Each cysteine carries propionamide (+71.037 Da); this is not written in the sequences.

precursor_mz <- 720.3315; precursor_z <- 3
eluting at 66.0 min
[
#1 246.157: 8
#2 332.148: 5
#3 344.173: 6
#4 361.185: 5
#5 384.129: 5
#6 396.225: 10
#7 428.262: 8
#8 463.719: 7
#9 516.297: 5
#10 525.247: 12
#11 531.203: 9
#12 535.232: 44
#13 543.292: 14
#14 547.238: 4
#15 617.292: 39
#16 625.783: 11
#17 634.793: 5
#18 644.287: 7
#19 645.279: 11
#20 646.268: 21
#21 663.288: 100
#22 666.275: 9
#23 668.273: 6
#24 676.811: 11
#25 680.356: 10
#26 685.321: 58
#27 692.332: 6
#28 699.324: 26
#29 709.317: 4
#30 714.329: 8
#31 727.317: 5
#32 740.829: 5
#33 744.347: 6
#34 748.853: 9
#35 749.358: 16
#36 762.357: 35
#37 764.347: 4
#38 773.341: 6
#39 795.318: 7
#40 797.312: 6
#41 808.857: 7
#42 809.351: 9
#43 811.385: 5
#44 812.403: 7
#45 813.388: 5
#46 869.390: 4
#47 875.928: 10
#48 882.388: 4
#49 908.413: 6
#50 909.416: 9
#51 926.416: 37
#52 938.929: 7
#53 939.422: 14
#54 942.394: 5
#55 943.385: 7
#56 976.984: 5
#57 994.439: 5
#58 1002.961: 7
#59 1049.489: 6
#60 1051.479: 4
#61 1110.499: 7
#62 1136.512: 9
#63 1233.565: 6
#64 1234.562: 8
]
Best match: GPQLFHMDPSGT(-h2o)FVQCDAR
Confidence: 85%
PTMs: dehydration on T12; Error: +0.1 ppm; Bond coverage: 16 of 18; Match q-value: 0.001; Protein: Proteasome subunit alpha type-5 (PSMA5, P28066); Protein positions: 150-168; Organism: Homo sapiens; Order not fixed by the main ion series: G11-T12, A18-R19
Fragment matches:
y5: 663.29
y4: 535.23
y11 2+: 617.29
b8: 926.42
y6: 762.36
b13 2+: 699.32
y5-NH3: 646.27
b14 2+ M+1: 749.36
b5: 543.29
y9 2+: 525.25
b12 2+: 625.78
y5-H2O: 645.28
b4: 396.23
b6: 680.36
b14 2+: 748.85
y7: 909.42
y10: 1136.51
int FHMD: 531.20
p-H2O 3+: 714.33
y11 M+1: 1234.56
y2: 246.16
b10: 1110.50
b8 2+: 463.72
y14 2+: 808.86
y16 2+: 938.93
y17 2+: 1002.96
y11: 1233.57
y9: 1049.49
b8-H2O: 908.41
y6-H2O: 744.35
y3: 361.19
y17-NH3 2+: 994.44
b7: 811.39
y5 2+: 332.15
y18 2+: 1051.48
y15 2+: 882.39
b10-NH3 2+: 547.24

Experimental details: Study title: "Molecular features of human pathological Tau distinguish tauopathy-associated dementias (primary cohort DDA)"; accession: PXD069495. The sample analysed here came from Homo sapiens. Experimental condition: material: cerebral cortex; clinical group: Alzheimer disease; extract: sarkosyl-insoluble fraction. Digested with trypsin. The instrument in this experiment was timsTOF Pro.